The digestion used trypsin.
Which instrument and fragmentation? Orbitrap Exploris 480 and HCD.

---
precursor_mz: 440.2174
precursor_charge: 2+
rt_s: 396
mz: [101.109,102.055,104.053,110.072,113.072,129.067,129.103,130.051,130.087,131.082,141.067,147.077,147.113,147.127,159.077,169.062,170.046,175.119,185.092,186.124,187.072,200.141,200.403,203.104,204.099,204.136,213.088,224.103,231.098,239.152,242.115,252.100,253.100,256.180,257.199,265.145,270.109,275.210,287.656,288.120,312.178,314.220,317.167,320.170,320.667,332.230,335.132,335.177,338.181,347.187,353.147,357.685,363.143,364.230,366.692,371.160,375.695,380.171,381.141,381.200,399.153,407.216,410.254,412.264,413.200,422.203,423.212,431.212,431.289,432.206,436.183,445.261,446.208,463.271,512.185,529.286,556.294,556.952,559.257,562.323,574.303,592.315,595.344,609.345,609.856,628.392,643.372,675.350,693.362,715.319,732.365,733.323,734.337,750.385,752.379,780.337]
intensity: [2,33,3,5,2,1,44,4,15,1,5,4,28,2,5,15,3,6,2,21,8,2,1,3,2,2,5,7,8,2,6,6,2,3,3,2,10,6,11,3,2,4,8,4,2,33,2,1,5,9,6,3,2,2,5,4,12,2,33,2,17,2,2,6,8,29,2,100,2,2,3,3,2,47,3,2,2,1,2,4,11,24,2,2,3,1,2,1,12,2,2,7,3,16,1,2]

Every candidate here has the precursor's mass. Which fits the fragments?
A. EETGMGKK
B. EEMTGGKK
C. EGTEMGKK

C (EGTEMGKK).

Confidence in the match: 99%
Assignments:
| m/z | ion |
|---|---|
| 147.113 | y1 +K |
| 275.210 | y2 +K |
| 332.230 | y3 +G |
| 463.271 | y4 +M |
| 592.315 | y5 +E |
| 693.362 | y6 +T |
| 347.187 | y6^2 |
| 750.385 | y7 +G |
| 375.695 | y7^2 |
| 187.072 | b2 +EG |
| 288.120 | b3 +T |
| 733.323 | b7 |
| 129.103 | y1-H2O |
| 130.087 | y1-NH3 |
| 257.199 | y2-H2O |
| 314.220 | y3-H2O |
| 445.261 | y4-H2O |
| 574.303 | y5-H2O |
| 287.656 | y5-H2O^2 |
| 675.350 | y6-H2O |
| 338.181 | y6-H2O^2 |
| 366.692 | y7-H2O^2 |
| 169.062 | b2-H2O |
| 270.109 | b3-H2O |
| 399.153 | b4-H2O |
| 102.055 | a1 |
| 159.077 | a2 |
| 431.212 | p-H2O^2 |
| 186.124 | int. GK |
| 203.104 | int. TE-CO |
| 213.088 | int. TE-H2O |
| 231.098 | int. TE |
| 317.167 | int. MGK |
| 446.208 | int. EMGK |
| 101.109 | immonium K |
| 104.053 | immonium M |